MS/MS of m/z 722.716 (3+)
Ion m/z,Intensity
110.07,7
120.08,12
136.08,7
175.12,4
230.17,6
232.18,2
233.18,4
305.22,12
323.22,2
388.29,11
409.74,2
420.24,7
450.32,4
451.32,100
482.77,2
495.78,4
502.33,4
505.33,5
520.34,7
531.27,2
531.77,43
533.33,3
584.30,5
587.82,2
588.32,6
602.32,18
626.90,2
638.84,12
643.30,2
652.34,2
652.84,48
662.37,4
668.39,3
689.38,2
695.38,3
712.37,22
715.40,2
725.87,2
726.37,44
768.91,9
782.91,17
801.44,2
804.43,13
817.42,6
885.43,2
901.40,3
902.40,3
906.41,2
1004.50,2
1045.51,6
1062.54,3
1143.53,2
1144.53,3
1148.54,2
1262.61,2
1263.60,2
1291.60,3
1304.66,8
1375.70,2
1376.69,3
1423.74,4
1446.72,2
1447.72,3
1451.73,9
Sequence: [+304.2071]-DIEREDIEFIC[+47.9847]K[+304.2071] (high)
Mods: a TMTpro tag on the N-terminus, trioxidation on C11 and a TMTpro tag on K12
Explained intensity: 66%
Bond coverage: 10 of 11
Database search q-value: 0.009
Annotated peaks:
451.32	y(1)
602.32	y(2)
715.40	y(3)
420.24	b(1)
533.33	b(2)
662.37	b(3)
409.74	b(4)²⁺
1062.54	b(6)
531.77	b(6)²⁺
588.32	b(7)²⁺
1304.66	b(8)
652.84	b(8)²⁺
1451.73	b(9)
726.37	b(9)²⁺
782.91	b(10)²⁺
584.30	y(2)-H2O
801.44	b(4)-NH3
1045.51	b(6)-NH3
505.33	a(2)
1423.74	a(9)
120.08	Imm-F
305.22	cleaved tag

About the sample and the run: Material from Homo sapiens was analysed. Protein digestion was performed with trypsin. Fragmentation was carried out by HCD.